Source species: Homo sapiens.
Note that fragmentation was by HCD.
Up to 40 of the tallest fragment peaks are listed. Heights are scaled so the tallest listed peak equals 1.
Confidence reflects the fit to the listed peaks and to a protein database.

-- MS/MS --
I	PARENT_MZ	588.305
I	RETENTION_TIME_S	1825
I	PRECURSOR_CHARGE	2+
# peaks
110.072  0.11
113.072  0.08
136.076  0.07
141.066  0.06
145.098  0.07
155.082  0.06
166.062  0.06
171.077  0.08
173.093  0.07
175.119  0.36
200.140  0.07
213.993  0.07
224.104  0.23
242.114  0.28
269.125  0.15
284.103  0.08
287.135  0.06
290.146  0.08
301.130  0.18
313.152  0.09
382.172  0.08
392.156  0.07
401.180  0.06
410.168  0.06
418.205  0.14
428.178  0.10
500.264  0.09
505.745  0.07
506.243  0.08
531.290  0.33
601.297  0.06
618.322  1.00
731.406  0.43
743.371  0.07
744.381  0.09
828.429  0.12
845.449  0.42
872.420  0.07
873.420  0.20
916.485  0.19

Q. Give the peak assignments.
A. 175.119 is y_1 +R | 290.146 is y_2 +D | 418.205 is y_3 +Q | 531.290 is y_4 +L | 618.322 is y_5 +S | 731.406 is y_6 +L | 845.449 is y_7 +N | 916.485 is y_8 +A | 401.180 is y_3-NH3 | 601.297 is y_5-NH3 | 828.429 is y_7-NH3 | 500.264 is y_9-H2O++ | 141.066 is b_2-H2O | 242.114 is b_3-H2O | 313.152 is b_4-H2O | 428.178 is b_5-NH3 | 145.098 is int TA-CO | 155.082 is int TA-H2O | 173.093 is int TA | 269.125 is int TAN-H2O | 287.135 is int TAN

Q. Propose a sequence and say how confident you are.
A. ASTANLSLQDR (very high)